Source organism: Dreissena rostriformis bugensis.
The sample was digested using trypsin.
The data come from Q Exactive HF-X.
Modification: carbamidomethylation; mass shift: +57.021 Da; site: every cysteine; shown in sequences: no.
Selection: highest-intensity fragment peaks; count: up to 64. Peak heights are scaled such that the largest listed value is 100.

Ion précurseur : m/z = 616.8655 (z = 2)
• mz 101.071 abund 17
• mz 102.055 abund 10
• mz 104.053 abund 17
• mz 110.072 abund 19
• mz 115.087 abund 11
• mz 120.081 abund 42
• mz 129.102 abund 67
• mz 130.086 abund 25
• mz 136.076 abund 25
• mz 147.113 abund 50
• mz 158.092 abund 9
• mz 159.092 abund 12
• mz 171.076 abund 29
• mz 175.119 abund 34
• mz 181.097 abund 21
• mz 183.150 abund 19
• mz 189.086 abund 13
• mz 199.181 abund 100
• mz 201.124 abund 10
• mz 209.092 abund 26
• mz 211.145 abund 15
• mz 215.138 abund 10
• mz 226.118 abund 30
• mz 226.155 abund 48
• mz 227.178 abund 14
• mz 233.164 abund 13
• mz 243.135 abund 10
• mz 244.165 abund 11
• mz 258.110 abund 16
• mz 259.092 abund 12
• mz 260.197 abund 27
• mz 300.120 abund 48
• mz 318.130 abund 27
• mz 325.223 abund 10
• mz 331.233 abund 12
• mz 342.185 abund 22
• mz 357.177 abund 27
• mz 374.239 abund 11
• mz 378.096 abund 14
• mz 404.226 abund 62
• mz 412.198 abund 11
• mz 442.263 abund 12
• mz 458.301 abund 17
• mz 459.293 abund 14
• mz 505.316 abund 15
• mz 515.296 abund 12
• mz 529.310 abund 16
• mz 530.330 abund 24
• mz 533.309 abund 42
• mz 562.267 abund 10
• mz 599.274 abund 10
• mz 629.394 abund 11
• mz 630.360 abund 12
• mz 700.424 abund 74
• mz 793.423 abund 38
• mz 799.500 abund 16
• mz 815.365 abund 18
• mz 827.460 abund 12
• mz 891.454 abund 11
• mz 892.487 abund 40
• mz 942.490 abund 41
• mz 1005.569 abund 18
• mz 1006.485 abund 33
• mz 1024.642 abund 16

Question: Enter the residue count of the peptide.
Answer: 11 residues long.

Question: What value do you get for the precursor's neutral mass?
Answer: Take the m/z, subtract 1.00728, multiply what remains by 2, and you get 1231.716 Da.

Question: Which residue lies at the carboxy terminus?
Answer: The residue is lysine (K).

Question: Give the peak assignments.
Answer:
101.071 → immonium Q
102.055 → immonium E
129.102 → y1-18
130.086 → y1-17
147.113 → y1
181.097 → a2
209.092 → b2
260.197 → y2
325.223 → int PKV
505.316 → a5
515.296 → b5-18
533.309 → b5
630.360 → b6
700.424 → y6
799.500 → y7
1024.642 → y9

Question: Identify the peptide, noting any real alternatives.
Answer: (pyro)-QPPKVPETLLK
Estimated confidence: very strong, 99%
Other possibilities: nothing close
Likely co-fragmented peptide: LIDDM(ox)VAQALK (2+, m/z 616.83): b2 227.178, y3 331.233, y4 459.293, y5 530.330, y6 629.394, y9 1006.485